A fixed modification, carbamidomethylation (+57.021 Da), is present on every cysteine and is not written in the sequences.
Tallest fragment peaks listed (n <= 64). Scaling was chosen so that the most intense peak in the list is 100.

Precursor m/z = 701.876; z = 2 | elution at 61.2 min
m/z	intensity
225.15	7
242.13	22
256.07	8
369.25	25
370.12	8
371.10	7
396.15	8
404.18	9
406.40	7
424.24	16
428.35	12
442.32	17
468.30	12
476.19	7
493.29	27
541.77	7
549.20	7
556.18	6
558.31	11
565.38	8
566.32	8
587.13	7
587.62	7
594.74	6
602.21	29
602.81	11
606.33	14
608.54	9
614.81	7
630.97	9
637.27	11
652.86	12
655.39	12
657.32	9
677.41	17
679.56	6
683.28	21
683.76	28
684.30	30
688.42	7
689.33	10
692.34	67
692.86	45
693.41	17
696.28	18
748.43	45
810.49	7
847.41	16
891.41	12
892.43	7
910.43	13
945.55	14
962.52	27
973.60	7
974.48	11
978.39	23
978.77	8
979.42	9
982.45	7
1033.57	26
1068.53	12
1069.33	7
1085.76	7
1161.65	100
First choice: IQGAADVAAISASTK (99%)
Modified residues: none
Formula: C59H103N17O22
Bond coverage: 10 of 14
Taxon: Prymnesium parvum
Neutral mass: 1401.737 Da
Order taken from the database: I1-Q2, G3-A4, S13-K15
Assigned peaks: 225.15 is b2-NH3, 242.13 is b2, 406.40 is y4, 424.24 is b5-NH3, 476.19 is y5-NH3, 493.29 is y5, 556.18 is b6, 606.33 is y6, 637.27 is b7-H2O, 655.39 is b7, 677.41 is y7, 692.86 is parent-H2O^2, 748.43 is y8, 847.41 is y9, 910.43 is b10, 962.52 is y10, 1033.57 is y11, 1068.53 is b12, 1161.65 is y13

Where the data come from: Species of origin: Prymnesium parvum. Recorded for this sample: strain: 12B1; material: lyophilized cell pellet; extract: tryptic peptides (urea/SDS lysate). Enzyme: trypsin. Measured on Orbitrap Fusion (CID). Expect fragment mass errors of up to 0.5 m/z.